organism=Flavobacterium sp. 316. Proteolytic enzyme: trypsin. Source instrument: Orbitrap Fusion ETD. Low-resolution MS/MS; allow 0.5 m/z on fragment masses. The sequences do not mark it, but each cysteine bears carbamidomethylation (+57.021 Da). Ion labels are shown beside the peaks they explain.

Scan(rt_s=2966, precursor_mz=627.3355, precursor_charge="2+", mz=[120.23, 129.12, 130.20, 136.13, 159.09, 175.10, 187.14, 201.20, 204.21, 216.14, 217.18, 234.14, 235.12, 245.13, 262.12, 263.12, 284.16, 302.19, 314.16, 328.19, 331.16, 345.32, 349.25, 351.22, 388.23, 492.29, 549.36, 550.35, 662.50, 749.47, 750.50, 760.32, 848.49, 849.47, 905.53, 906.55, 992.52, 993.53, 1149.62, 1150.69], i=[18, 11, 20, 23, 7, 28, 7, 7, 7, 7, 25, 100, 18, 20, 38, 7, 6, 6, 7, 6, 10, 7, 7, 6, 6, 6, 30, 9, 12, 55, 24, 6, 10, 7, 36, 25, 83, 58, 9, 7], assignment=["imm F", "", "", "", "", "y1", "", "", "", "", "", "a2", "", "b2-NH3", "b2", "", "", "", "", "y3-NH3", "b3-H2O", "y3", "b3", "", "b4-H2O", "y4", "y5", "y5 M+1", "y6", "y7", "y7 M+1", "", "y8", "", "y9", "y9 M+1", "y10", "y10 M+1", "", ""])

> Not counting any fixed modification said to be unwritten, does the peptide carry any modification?
None to report.

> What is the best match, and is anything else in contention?
  NFSGVSLGFGLR, 99%

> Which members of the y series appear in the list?
y1, y3, y4, y5, y6, y7, y8, y9 and y10.

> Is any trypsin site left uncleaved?
None were missed.

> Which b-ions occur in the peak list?
b2 and b3.

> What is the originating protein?
Penicillin-binding protein (BB050_03649, A0AAC9D4T0, Flavobacterium anhuiense), residues 299 to 310; the same sequence is also encoded elsewhere (other genes: 2).